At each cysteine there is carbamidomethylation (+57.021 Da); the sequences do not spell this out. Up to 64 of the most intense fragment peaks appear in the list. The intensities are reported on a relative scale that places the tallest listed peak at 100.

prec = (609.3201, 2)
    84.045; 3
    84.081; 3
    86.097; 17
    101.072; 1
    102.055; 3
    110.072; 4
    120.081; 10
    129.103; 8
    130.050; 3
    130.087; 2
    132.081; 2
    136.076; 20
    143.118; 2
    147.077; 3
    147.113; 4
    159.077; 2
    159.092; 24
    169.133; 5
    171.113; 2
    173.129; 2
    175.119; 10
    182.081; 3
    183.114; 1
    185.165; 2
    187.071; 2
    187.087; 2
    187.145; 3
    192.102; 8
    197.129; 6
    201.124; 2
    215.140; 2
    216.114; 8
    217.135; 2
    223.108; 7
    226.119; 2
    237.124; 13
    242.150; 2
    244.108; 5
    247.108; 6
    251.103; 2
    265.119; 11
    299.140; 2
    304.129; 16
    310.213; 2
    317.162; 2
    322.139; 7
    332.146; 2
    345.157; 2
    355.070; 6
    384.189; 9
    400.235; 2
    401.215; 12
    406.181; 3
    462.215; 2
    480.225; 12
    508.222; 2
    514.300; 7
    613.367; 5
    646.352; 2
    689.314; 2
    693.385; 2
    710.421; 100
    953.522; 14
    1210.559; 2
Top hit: YTGWPVIPER
Match probability: 99%
PTMs: none
Chemical formula: C58H84N14O15
Calculated monoisotopic mass: 1216.6241 Da
Explained intensity: 73%
Taxon: Sordaria macrospora
Neutral mass: 1216.626 Da
Assigned peaks:
    84.045; 3 imm E-18
    84.081; 3 unassigned
    86.097; 17 imm L/I
    101.072; 1 unassigned
    102.055; 3 imm E
    110.072; 4 unassigned
    120.081; 10 unassigned
    129.103; 8 unassigned
    130.050; 3 unassigned
    130.087; 2 unassigned
    132.081; 2 unassigned
    136.076; 20 imm Y
    143.118; 2 unassigned
    147.077; 3 unassigned
    147.113; 4 unassigned
    159.077; 2 internal TG
    159.092; 24 imm W
    169.133; 5 internal PV-28
    171.113; 2 unassigned
    173.129; 2 unassigned
    175.119; 10 y1
    182.081; 3 unassigned
    183.114; 1 unassigned
    185.165; 2 unassigned
    187.071; 2 unassigned
    187.087; 2 unassigned
    187.145; 3 unassigned
    192.102; 8 unassigned
    197.129; 6 internal PV
    201.124; 2 unassigned
    215.140; 2 unassigned
    216.114; 8 internal GW-28
    217.135; 2 unassigned
    223.108; 7 unassigned
    226.119; 2 unassigned
    237.124; 13 a2
    242.150; 2 unassigned
    244.108; 5 internal GW
    247.108; 6 b2-18
    251.103; 2 unassigned
    265.119; 11 b2
    299.140; 2 unassigned
    304.129; 16 b3-18
    310.213; 2 internal PVI
    317.162; 2 unassigned
    322.139; 7 b3
    332.146; 2 unassigned
    345.157; 2 internal TGW
    355.070; 6 unassigned
    384.189; 9 y3-17
    400.235; 2 unassigned
    401.215; 12 y3
    406.181; 3 unassigned
    462.215; 2 unassigned
    480.225; 12 a4
    508.222; 2 b4
    514.300; 7 y4
    613.367; 5 y5
    646.352; 2 unassigned
    689.314; 2 unassigned
    693.385; 2 unassigned
    710.421; 100 y6
    953.522; 14 y8
    1210.559; 2 unassigned

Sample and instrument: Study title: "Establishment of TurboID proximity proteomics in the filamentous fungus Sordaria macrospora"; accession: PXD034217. Sample species: Sordaria macrospora. The study establishes TurboID-based proximity labeling (BioID) in the filamentous fungus Sordaria macrospora, using the STRIPAK complex interactor SCI1 as bait. Four biological replicates of a deletion strain complemented with SCI1-TurboID and four of a control strain expressing free TurboID were biotin-boosted, and biotinylated proteins were affinity-enriched and quantified label-free. Recorded for this sample: material: mycelium; medium: Sordaria Westergaard's medium with 50 nM biotin and 40 mg/L arginine; time: 4 days growth; treatment: biotin boost 10 µM, 30 min; extract: biotin affinity purification (Strep-Tactin). The proteins had been digested by trypsin. The mass spectrometer was Q Exactive HF. Fragment m/z values are singly charged equivalents where a charge could be assigned, and as recorded otherwise.